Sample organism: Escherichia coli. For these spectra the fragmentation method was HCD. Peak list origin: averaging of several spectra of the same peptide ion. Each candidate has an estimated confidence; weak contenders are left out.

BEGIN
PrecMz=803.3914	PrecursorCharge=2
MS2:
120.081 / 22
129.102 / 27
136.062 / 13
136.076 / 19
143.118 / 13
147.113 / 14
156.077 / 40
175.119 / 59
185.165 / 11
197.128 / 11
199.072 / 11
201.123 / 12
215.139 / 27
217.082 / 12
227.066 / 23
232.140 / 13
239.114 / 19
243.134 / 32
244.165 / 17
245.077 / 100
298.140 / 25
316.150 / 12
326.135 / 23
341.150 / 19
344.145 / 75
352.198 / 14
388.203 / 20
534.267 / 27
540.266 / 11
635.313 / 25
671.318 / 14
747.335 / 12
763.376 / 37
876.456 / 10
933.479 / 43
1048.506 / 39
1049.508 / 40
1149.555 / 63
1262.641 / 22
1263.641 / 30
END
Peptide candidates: {"EN(deam)VLTDGIQTFPDR": "99%"}
Elemental formula: C69H108N18O26
Backbone bonds with an ion: 10 of 13
Protein match: Putative glucose-6-phosphate 1-epimerase (yeaD, P39173)
Protein positions: 193-206
Labelled peaks:
ion	m/z
y(1)	175.119
y(4)	534.267
y(5)	635.313
y(6)	763.376
y(7)	876.456
y(8)	933.479
y(9)	1048.506
y(10)	1149.555
y(11)	1262.641
b(2)	245.077
b(3)	344.145
b(2)-H2O	227.066
b(3)-H2O	326.135
b(5)-H2O	540.266
a(2)	217.082
a(3)	316.150
int(LT-H2O)	197.128
int(LT)	215.139
Imm-F	120.081
y(9) M+1	1049.508
y(11) M+1	1263.641